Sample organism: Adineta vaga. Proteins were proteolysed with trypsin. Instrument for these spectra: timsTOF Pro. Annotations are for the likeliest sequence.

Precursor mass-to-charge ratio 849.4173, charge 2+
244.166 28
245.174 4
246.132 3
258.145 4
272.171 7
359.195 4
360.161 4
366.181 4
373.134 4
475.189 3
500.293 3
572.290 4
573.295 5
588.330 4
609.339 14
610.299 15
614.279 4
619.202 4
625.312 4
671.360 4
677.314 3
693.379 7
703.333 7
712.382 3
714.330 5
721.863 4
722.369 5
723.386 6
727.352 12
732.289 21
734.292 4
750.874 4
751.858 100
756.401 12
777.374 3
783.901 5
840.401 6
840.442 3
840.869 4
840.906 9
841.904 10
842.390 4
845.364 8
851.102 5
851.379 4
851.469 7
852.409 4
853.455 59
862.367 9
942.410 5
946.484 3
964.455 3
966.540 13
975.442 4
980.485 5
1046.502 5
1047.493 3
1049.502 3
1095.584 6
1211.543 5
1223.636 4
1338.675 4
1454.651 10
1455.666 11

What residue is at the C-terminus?
K = lysine.

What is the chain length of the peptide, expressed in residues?
The peptide is 14 residues long.

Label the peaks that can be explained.
- 244.166: y2 +PK
- 359.195: y3 +D
- 609.339: y5 +HI
- 756.401: y6 +F
- 853.455: y7 +P
- 966.540: y8 +L
- 1095.584: y9 +E
- 1223.636: y10 +Q
- 1338.675: y11 +D
- 727.352: y12(2+) +D
- 783.901: y13(2+) +L
- 360.161: b3 +MLD
- 475.189: b4 +D
- 732.289: b6 +QE
- 845.364: b7 +L
- 942.410: b8 +P
- 1454.651: b12
- 840.401: precursor-H2O(2+)
- 840.906: precursor-NH3(2+)
- 373.134: int. DQE
- 610.299: int. PFHID
- 1455.666: b12 isotope

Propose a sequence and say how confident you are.
MLDDQELPFHIDPK
Chance of being right: 0.99
Lower-ranked matches: n/a